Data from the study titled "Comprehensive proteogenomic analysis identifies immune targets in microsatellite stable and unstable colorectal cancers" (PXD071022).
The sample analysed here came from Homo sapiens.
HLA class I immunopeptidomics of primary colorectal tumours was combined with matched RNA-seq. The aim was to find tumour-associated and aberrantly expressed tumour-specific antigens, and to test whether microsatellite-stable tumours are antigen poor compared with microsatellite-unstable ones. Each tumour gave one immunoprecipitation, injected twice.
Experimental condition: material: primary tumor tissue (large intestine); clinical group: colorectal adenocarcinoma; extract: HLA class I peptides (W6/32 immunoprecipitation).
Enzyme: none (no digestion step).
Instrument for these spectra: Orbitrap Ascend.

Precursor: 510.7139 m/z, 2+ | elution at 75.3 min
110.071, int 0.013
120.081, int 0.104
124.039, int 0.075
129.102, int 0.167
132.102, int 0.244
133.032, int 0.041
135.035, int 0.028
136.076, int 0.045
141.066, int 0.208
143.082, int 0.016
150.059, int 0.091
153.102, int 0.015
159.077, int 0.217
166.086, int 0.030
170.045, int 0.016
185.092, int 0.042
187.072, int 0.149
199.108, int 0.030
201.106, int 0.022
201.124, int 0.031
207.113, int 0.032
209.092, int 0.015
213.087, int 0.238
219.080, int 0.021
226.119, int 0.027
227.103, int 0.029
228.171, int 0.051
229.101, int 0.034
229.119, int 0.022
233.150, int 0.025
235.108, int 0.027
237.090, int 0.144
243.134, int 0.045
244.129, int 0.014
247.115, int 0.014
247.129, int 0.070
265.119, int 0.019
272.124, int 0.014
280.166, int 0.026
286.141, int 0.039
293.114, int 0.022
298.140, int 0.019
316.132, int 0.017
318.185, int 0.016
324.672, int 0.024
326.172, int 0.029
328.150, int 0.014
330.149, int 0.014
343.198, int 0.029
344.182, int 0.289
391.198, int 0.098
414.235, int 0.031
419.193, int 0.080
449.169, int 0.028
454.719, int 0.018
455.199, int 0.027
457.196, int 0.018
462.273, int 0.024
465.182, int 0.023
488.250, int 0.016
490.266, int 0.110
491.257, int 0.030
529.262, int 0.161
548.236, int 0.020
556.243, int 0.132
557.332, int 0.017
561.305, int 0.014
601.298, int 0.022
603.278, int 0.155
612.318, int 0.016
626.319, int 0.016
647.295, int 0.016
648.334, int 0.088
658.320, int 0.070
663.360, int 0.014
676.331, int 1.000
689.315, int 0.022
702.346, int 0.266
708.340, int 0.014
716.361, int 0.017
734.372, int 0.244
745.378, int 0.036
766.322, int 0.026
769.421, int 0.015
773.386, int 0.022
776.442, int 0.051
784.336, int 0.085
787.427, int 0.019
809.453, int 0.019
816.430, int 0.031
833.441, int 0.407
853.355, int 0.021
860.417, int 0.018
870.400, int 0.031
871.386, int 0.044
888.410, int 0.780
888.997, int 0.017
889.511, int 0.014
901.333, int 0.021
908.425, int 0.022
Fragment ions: {"150.059": "y1 +M", "237.090": "y2 +S", "465.182": "y4 +PM", "199.108": "b2 +TP", "328.150": "b3 +E", "556.243": "b5 +PM", "784.336": "b7 +PM", "219.080": "y2-H2O", "766.322": "b7-H2O", "853.355": "b8-H2O"}
Top hit: TPEPMPMSM [very likely]
Modified residues: none
Elemental formula: C42H69N9O14S3
Theoretical neutral mass: 1019.4126 Da
Error: +0.6 ppm
Share of listed intensity explained: 8%
Order taken from the database: T1-P2, P4-M5, P6-M7
Probable co-eluting peptide: GEVKDFPDL, charge 2, m/z 510.26; its peaks: y1 132.102, b2 187.072, y2 247.129, b3 286.141, y3 344.182, b4 414.235, b5 529.262, b6 676.331, y6 734.372, b7 773.386, y7 833.441, b8 888.410